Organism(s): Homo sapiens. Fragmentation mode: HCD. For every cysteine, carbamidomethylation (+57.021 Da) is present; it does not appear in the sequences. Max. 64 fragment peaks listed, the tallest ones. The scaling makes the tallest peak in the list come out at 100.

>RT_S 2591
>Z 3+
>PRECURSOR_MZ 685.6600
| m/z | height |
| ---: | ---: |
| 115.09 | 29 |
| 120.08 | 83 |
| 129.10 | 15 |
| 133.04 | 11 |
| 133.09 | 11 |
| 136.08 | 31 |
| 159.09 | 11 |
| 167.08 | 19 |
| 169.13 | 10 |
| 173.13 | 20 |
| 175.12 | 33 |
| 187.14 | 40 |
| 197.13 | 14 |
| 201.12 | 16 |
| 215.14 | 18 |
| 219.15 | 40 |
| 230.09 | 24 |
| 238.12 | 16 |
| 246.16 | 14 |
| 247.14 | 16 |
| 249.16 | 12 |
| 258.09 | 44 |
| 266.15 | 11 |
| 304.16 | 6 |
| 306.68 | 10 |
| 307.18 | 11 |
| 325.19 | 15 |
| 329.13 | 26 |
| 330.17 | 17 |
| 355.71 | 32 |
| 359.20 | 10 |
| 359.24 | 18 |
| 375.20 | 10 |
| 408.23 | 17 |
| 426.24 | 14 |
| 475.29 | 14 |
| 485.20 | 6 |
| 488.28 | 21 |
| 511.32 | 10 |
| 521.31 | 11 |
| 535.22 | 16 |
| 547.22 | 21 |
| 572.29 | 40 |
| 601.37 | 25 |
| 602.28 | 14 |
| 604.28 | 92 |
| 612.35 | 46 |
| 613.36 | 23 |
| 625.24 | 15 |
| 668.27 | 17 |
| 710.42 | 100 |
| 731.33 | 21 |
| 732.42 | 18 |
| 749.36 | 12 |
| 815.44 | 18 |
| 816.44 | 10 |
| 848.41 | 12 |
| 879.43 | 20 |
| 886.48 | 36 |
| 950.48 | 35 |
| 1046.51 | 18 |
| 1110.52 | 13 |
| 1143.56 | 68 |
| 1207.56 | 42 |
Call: FVGATDSAVPCAM[Oxidation]MLELAR - 90%; FVGATDSAVPCAMM[Oxidation]LELAR - 10%
The peaks do not settle the modification site.
Modified residues: oxidation on M13
Chemical formula: C87H143N23O28S3
Error: -2.6 ppm
Explained intensity: 49%
Protein: Glutaminyl-peptide cyclotransferase (QPCT, Q16769)
Residues: 154-172
Organism: Homo sapiens
Neutral mass: 2053.958 Da
Explained peaks for the leading candidate:
- 120.08: imm F
- 133.04: imm C(cam)
- 175.12: y1
- 219.15: a2
- 246.16: y2
- 247.14: b2
- 304.16: b3
- 329.13: int(PCA)
- 359.24: y3
- 375.20: b4
- 488.28: y4
- 572.29: y10-CH4SO++
- 601.37: y5
- 604.28: y10++
- 731.33: b8-H2O
- 732.42: y6
- 749.36: b8
- 815.44: y7-CH4SO
- 848.41: b9
- 879.43: y7
- 886.48: y8-CH4SO
- 950.48: y8
- 1046.51: y9-CH4SO
- 1110.52: y9
- 1143.56: y10-CH4SO
- 1207.56: y10